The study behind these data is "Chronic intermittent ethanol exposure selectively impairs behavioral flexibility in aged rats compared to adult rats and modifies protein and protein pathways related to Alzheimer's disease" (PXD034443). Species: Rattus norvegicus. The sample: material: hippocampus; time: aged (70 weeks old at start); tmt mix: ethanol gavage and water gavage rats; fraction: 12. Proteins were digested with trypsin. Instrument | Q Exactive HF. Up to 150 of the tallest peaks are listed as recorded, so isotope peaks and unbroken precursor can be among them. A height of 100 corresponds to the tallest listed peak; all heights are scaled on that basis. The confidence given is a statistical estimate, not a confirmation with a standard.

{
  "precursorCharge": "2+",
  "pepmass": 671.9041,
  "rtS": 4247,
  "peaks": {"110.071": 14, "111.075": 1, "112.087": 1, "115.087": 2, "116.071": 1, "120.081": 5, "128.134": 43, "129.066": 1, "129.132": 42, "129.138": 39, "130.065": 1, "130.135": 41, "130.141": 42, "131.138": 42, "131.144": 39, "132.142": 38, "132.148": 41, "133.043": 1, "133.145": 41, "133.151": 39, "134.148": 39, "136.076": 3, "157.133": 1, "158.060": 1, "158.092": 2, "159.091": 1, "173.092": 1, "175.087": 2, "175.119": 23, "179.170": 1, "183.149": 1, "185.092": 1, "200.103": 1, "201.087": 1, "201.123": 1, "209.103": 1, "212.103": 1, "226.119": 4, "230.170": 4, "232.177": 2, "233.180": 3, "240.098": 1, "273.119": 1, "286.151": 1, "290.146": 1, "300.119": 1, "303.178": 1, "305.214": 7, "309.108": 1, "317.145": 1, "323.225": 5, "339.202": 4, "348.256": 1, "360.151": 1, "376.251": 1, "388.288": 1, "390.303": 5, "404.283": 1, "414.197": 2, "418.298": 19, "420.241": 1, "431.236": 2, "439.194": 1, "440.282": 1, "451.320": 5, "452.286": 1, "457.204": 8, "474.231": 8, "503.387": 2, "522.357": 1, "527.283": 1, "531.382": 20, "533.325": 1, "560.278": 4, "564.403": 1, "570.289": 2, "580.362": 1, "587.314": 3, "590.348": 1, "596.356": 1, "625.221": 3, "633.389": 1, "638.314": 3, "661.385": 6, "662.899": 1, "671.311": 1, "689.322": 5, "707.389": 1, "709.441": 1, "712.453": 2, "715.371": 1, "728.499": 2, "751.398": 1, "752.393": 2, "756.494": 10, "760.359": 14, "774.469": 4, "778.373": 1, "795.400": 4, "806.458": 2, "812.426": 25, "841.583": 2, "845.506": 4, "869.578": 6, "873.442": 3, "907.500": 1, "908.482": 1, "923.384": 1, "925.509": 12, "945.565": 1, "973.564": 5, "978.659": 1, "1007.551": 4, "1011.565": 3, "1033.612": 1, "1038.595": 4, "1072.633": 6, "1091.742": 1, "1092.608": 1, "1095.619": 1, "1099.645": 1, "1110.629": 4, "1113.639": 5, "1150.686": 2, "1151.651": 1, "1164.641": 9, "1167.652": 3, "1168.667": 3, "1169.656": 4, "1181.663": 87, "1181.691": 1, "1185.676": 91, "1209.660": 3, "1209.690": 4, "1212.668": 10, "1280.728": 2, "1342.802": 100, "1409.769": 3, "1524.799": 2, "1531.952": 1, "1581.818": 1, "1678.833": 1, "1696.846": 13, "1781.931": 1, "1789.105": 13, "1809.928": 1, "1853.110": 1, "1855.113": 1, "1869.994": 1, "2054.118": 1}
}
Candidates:
1. (+304.21)-LLPQLPSDR (0.99)
PTMs: a TMTpro tag on the N-terminus; Formula: C54[13C]7H104N14[15N]2O17; Theoretical neutral mass: 1341.7941 Da; Explained intensity: 64%; Backbone bonds with an ion: 7 of 8; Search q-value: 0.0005; Source protein: Centrosomal protein 170B (Cep170b, D4A1G8); Position in protein: 698-706; Protein's organism: Rattus norvegicus
What each peak is: 175.119 y1, 290.146 y2, 474.231 y4, 587.314 y5, 715.371 y6, 812.426 y7, 925.509 y8, 418.298 b1, 531.382 b2, 756.494 b4, 869.578 b5, 158.092 y1-NH3, 273.119 y2-NH3, 360.151 y3-NH3, 457.204 y4-NH3, 570.289 y5-NH3, 795.400 y7-NH3, 907.500 y8-H2O, 908.482 y8-NH3, 1150.686 b8-H2O, 390.303 a1, 503.387 a2, 728.499 a4, 841.583 a5, 662.899 precursor-H2O++, 1342.802 precursor, 300.119 PSD internal, 339.202 LPQ internal, 452.286 LPQL internal, 638.314 PQLPSD internal, 112.087 imm. R-NH3, 305.214 tag ion, 128.134 reporter ion, 129.132 reporter ion, 129.138 reporter ion, 130.135 reporter ion, 130.141 reporter ion, 131.138 reporter ion, 131.144 reporter ion, 132.142 reporter ion, 132.148 reporter ion, 133.145 reporter ion, 133.151 reporter ion, 134.148 reporter ion